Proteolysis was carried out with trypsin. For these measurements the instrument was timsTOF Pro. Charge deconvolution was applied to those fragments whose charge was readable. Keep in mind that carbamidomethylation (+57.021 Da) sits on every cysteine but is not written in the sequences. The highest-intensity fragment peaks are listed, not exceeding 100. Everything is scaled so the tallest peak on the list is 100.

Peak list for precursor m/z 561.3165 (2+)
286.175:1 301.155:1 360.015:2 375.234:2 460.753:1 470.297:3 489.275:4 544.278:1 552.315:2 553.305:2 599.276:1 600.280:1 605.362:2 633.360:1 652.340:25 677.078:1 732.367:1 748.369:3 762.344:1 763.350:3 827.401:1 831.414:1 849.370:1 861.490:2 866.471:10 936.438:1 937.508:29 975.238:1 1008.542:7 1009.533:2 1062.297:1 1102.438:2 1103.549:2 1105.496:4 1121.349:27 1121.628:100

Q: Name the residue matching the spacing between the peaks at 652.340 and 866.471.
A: The gap equals 214.131 and corresponds to lysine (K) with hydroxyisobutyrylation, which has a residue mass of 214.132.

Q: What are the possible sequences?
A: LAAK[+86.0368]YNISR, probability 90%

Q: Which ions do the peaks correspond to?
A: y3 = 375.234, b4 = 470.297, y4 = 489.275, p-H2O^2 = 552.315, a5 = 605.362, b5 = 633.360, y5 = 652.340, y6 = 866.471, y7 = 937.508, y8 = 1008.542, p = 1121.628

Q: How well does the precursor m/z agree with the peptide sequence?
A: The expected m/z is 561.3193, making the error -5.0 ppm.